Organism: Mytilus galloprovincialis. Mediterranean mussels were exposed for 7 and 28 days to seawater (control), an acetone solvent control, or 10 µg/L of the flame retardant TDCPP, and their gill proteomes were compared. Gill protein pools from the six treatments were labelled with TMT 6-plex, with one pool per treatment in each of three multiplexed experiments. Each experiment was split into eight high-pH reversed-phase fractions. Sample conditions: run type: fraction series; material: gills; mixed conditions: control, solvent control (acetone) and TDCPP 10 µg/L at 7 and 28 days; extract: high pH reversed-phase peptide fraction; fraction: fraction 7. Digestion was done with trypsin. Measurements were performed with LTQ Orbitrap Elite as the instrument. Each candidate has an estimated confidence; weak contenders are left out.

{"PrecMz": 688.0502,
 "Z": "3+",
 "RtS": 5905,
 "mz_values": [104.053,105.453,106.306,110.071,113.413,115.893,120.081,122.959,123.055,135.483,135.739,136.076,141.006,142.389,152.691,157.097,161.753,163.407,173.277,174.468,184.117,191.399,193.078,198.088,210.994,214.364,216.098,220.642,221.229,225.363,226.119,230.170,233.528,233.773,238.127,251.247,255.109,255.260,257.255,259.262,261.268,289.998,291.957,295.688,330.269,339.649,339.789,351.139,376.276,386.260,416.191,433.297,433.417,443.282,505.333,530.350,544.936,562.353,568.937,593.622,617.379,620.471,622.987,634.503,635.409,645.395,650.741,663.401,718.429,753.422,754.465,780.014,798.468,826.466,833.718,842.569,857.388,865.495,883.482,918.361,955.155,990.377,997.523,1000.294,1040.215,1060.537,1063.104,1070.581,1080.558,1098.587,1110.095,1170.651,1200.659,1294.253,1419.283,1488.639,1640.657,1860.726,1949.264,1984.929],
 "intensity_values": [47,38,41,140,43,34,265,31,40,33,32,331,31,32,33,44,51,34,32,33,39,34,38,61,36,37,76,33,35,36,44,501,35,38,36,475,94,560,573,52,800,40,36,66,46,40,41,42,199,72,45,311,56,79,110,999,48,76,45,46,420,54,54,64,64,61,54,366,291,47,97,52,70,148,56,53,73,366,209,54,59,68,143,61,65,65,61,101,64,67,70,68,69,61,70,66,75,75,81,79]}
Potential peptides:
#1 FK(+229.16)GTYGNTVFTSPGK(+229.16) [very strong, 99%]
Modifications: a TMT 6/10/11-plex tag on K2 and a TMT 6/10/11-plex tag on K15; Share of listed intensity explained: 45%; Bond coverage: 13 of 14; Order taken from the database: F1-K2
Marked peaks:
ion	m/z
y3+	530.350
whole tag	230.170
y4+	617.379
b4+	663.401
y6+	865.495
immonium Y	136.076
y2+	433.297
y5+	718.429
immonium F	120.081
b6+	883.482
y1+	376.276
b5+	826.466
b7+	997.523
b2+	505.333
a8+	1070.581
b3+	562.353
a5+	798.468
b8+	1098.587
a4+	635.409
b8-H2O+	1080.558
b4-H2O+	645.395